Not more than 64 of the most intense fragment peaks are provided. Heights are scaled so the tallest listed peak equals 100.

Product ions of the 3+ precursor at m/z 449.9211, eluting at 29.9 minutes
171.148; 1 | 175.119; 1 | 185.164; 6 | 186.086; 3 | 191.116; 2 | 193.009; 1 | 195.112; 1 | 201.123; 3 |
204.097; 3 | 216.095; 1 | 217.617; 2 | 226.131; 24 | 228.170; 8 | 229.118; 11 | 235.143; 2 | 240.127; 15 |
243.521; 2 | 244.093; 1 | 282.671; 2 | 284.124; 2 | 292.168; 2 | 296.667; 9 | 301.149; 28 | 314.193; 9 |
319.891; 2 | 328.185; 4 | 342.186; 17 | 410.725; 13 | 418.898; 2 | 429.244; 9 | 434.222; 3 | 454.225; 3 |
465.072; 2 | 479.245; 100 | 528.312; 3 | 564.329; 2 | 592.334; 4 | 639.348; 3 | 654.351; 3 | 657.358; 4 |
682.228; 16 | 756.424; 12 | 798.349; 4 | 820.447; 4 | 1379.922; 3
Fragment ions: 186.086 = y_2-H2O; 201.123 = int VE-CO; 204.097 = y_2; 228.170 = int VK; 229.118 = int VE; 240.127 = b_4(2+); 284.124 = y_3-NH3; 296.667 = b_5(2+); 301.149 = y_3; 314.193 = a_3; 328.185 = int VEV; 342.186 = b_3; 410.725 = b_7(2+); 429.244 = y_4; 479.245 = b_4; 528.312 = y_5; 592.334 = b_5; 639.348 = y_6-H2O; 657.358 = y_6; 756.424 = y_7; 820.447 = b_7
What it could be:
#1 RGQHIVEVKPQG (prob. 0.99)
Chemical formula: C58H98N20O17
Calculated monoisotopic mass: 1346.7419 Da
Explained intensity: 75%
Cleavages seen: 8 of 11
Residues the ladder does not order: R1-Q3, Q11-G12

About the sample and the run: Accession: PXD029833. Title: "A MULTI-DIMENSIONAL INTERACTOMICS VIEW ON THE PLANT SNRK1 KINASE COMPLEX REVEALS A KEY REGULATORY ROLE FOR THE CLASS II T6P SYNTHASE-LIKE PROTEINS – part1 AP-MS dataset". Taxonomy: Arabidopsis thaliana. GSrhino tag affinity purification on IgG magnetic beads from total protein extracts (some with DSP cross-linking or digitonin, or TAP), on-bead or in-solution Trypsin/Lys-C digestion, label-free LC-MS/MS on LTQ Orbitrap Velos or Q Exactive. For digestion, trypsin was used.